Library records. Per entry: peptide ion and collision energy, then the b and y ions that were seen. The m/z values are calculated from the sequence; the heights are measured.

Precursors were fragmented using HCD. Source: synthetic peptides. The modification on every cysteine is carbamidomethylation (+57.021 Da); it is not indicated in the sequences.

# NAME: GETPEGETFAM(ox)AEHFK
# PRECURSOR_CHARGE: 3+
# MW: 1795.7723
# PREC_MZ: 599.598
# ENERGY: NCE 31
mass/charge & rel_int & Ion \\
147.113 & 90 & y1 \\
187.071 & 940 & b2 \\
288.119 & 320 & b3 \\
294.181 & 230 & y2 \\
316.164 & 20 & y5++ \\
385.172 & 50 & b4 \\
389.681 & 90 & y6++ \\
425.200 & 130 & y7++ \\
431.240 & 210 & y3 \\
498.734 & 70 & y8++ \\
514.214 & 150 & b5 \\
549.258 & 80 & y9++ \\
560.283 & 140 & y4 \\
613.779 & 10 & y10++ \\
631.320 & 370 & y5 \\
642.290 & 220 & y11++ \\
700.278 & 20 & b7 \\
706.811 & 190 & y12++ \\
755.338 & 1000 & y13++ \\
778.355 & 310 & y6 \\
805.861 & 220 & y14++ \\
849.392 & 350 & y7 \\
996.461 & 150 & y8 \\
1097.508 & 140 & y9 \\
1226.551 & 30 & y10 \\
1283.573 & 130 & y11 \\
1412.615 & 40 & y12 \\

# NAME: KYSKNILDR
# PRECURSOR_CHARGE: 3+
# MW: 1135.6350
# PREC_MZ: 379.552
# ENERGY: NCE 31
mass/charge & rel_int & Ion \\
175.119 & 490 & y1 \\
202.119 & 10 & y3++ \\
258.661 & 20 & y4++ \\
290.146 & 320 & y2 \\
292.166 & 30 & b2 \\
311.171 & 20 & b5++ \\
367.713 & 10 & b6++ \\
379.198 & 100 & b3 \\
379.730 & 160 & y6++ \\
403.230 & 1000 & y3 \\
423.246 & 160 & y7++ \\
424.255 & 20 & b7++ \\
504.777 & 260 & y8++ \\
507.293 & 80 & b4 \\
516.314 & 540 & y4 \\
621.336 & 30 & b5 \\
630.357 & 390 & y5 \\
758.452 & 60 & y6 \\
845.484 & 70 & y7 \\

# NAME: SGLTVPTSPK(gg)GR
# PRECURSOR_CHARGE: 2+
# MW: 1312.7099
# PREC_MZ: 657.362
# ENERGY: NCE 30
mass/charge & rel_int & Ion \\
175.119 & 20 & y1 \\
258.145 & 40 & b3 \\
359.193 & 80 & b4 \\
428.735 & 110 & y7++ \\
458.261 & 30 & b5 \\
478.270 & 20 & y8++ \\
571.331 & 30 & y4 \\
658.363 & 30 & y5 \\
759.411 & 30 & y6 \\
856.464 & 1000 & y7 \\
955.532 & 60 & y8 \\
1056.580 & 40 & y9 \\

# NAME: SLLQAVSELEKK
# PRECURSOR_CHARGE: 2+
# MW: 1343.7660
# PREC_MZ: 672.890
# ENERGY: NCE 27
mass/charge & rel_int & Ion \\
147.113 & 56 & y1 \\
201.123 & 278 & b2 \\
275.208 & 83 & y2 \\
314.207 & 139 & b3 \\
442.266 & 56 & b4 \\
452.261 & 139 & y8++ \\
513.303 & 83 & b5 \\
516.290 & 111 & y9++ \\
517.334 & 28 & y4 \\
572.832 & 472 & y10++ \\
612.372 & 56 & b6 \\
646.377 & 56 & y5 \\
733.409 & 222 & y6 \\
832.477 & 222 & y7 \\
903.515 & 1000 & y8 \\
1031.573 & 278 & y9 \\
1144.657 & 111 & y10 \\

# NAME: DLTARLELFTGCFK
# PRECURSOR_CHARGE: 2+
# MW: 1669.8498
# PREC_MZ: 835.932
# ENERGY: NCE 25
mass/charge & rel_int & Ion \\
147.113 & 200 & y1 \\
229.118 & 50 & b2 \\
294.181 & 370 & y2 \\
330.166 & 100 & b3 \\
454.212 & 110 & y3 \\
511.233 & 230 & y4 \\
557.304 & 110 & b5 \\
580.819 & 40 & b10++ \\
612.281 & 270 & y5 \\
635.834 & 50 & y10++ \\
670.388 & 30 & b6 \\
671.353 & 50 & y11++ \\
721.877 & 90 & y12++ \\
759.349 & 180 & y6 \\
778.419 & 1000 & y13++ \\
799.431 & 260 & b7 \\
872.433 & 170 & y7 \\
912.515 & 200 & b8 \\
1001.476 & 50 & y8 \\
1059.583 & 250 & b9 \\
1114.560 & 70 & y9 \\
1160.631 & 170 & b10 \\
1217.652 & 110 & b11 \\
1377.683 & 240 & b12 \\
1442.746 & 20 & y12 \\
1524.752 & 160 & b13 \\

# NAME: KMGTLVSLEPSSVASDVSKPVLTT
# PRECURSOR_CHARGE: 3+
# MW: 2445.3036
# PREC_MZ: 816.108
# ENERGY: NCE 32
mass/charge & rel_int & Ion \\
120.066 & 316 & y1 \\
221.113 & 491 & y2 \\
334.197 & 35 & y3 \\
418.212 & 35 & b4 \\
528.792 & 35 & b10++ \\
530.318 & 333 & y5 \\
531.296 & 123 & b5 \\
615.824 & 53 & b12++ \\
630.364 & 351 & b6 \\
658.413 & 140 & y6 \\
717.396 & 123 & b7 \\
744.392 & 88 & b15++ \\
745.445 & 263 & y7 \\
801.906 & 88 & b16++ \\
830.480 & 246 & b8 \\
844.514 & 140 & y8 \\
959.523 & 1000 & b9 \\
1046.573 & 211 & y10 \\
1057.064 & 35 & b21++ \\
1117.610 & 158 & y11 \\
1143.608 & 70 & b11 \\
1230.640 & 158 & b12 \\
1329.708 & 70 & b13 \\

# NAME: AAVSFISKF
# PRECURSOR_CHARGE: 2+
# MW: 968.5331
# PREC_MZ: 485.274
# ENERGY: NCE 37
mass/charge & rel_int & Ion \\
143.081 & 820 & b2 \\
166.086 & 250 & y1 \\
242.150 & 200 & b3 \\
294.181 & 770 & y2 \\
321.186 & 20 & y5++ \\
329.182 & 60 & b4 \\
381.213 & 1000 & y3 \\
494.297 & 360 & y4 \\
641.366 & 260 & y5 \\
728.398 & 500 & y6 \\
827.466 & 110 & y7 \\
898.503 & 40 & y8 \\

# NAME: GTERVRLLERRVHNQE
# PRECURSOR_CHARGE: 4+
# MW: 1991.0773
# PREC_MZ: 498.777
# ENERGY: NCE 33
mass/charge & rel_int & Ion \\
148.060 & 1000 & y1 \\
159.076 & 250 & b2 \\
276.119 & 100 & y2 \\
350.198 & 525 & b6++ \\
390.162 & 175 & y3 \\
404.239 & 100 & b10+++ \\
406.741 & 75 & b7++ \\
444.220 & 75 & b4 \\
456.272 & 475 & b11+++ \\
469.749 & 800 & y7++ \\
489.295 & 200 & b12+++ \\
516.962 & 250 & y12+++ \\
527.221 & 175 & y4 \\
527.804 & 700 & b9++ \\
534.982 & 675 & b13+++ \\
543.289 & 75 & b5 \\
572.996 & 1000 & b14+++ \\
590.813 & 200 & y9++ \\
612.010 & 175 & y14+++ \\
615.682 & 300 & b15+++ \\
647.355 & 525 & y10++ \\

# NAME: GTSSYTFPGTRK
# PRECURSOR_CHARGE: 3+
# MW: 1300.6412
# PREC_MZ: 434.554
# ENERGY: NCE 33
mass/charge & rel_int & Ion \\
147.113 & 10 & y1 \\
159.076 & 120 & b2 \\
279.672 & 280 & y5++ \\
353.206 & 60 & y6++ \\
403.730 & 20 & y7++ \\
404.262 & 20 & y3 \\
461.283 & 180 & y4 \\
485.261 & 40 & y8++ \\
528.777 & 20 & y9++ \\
558.336 & 1000 & y5 \\
572.293 & 30 & y10++ \\
705.404 & 180 & y6 \\
806.452 & 160 & y7 \\
969.515 & 30 & y8 \\

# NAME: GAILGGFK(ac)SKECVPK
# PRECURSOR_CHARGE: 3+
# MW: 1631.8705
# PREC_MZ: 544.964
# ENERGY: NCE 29
mass/charge & rel_int & Ion \\
129.066 & 30 & b2 \\
147.113 & 20 & y1 \\
242.150 & 300 & b3 \\
244.166 & 350 & y2 \\
355.234 & 30 & b4 \\
509.273 & 40 & y8++ \\
582.808 & 40 & y9++ \\
611.318 & 150 & y10++ \\
632.307 & 30 & y5 \\
639.829 & 1000 & y11++ \\
696.371 & 630 & y12++ \\
752.913 & 70 & y13++ \\
760.402 & 30 & y6 \\
847.434 & 90 & y7 \\
1017.540 & 30 & y8 \\

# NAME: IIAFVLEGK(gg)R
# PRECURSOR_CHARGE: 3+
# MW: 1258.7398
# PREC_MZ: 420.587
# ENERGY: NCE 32
mass/charge & rel_int & Ion \\
175.119 & 130 & y1 \\
209.132 & 20 & y2++ \\
227.175 & 260 & b2 \\
298.213 & 200 & b3 \\
358.706 & 40 & y5++ \\
417.257 & 90 & y2 \\
445.281 & 100 & b4 \\
474.278 & 670 & y3 \\
544.349 & 50 & b5 \\
603.321 & 930 & y4 \\
716.405 & 1000 & y5 \\
815.473 & 380 & y6 \\
962.542 & 90 & y7 \\
1033.579 & 40 & y8 \\

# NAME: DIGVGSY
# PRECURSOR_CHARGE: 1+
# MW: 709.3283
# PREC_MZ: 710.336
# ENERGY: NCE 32
mass/charge & rel_int & Ion \\
182.081 & 210 & y1 \\
229.118 & 350 & b2 \\
269.113 & 170 & y2 \\
286.140 & 1000 & b3 \\
326.135 & 130 & y3 \\
385.208 & 70 & b4 \\
425.203 & 50 & y4 \\
442.230 & 70 & b5 \\
482.225 & 30 & y5 \\
529.262 & 20 & b6 \\

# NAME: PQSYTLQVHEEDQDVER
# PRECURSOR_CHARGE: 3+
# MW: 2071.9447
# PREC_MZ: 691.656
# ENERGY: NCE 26
mass/charge & rel_int & Ion \\
175.119 & 30 & y1 \\
226.119 & 310 & b2 \\
313.151 & 60 & b3 \\
403.230 & 50 & y3 \\
527.769 & 40 & b9++ \\
578.747 & 110 & y9++ \\
592.291 & 50 & b10++ \\
628.281 & 60 & y10++ \\
646.315 & 70 & y5 \\
656.812 & 10 & b11++ \\
692.310 & 1000 & y11++ \\
714.326 & 30 & b12++ \\
748.852 & 50 & y12++ \\
761.342 & 20 & y6 \\
799.376 & 120 & y13++ \\
818.404 & 10 & b7 \\
835.868 & 30 & b14++ \\
880.908 & 110 & y14++ \\
890.385 & 70 & y7 \\
917.473 & 30 & b8 \\
924.424 & 850 & y15++ \\
988.453 & 170 & y16++ \\
1019.428 & 130 & y8 \\
1156.487 & 110 & y9 \\
1255.555 & 30 & y10 \\

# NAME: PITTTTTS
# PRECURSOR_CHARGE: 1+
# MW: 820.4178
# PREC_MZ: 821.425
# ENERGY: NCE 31
mass/charge & rel_int & Ion \\
207.098 & 70 & y2 \\
211.144 & 920 & b2 \\
308.145 & 80 & y3 \\
312.192 & 1000 & b3 \\
409.193 & 90 & y4 \\
413.239 & 490 & b4 \\
514.287 & 230 & b5 \\
611.288 & 60 & y6 \\
615.335 & 80 & b6 \\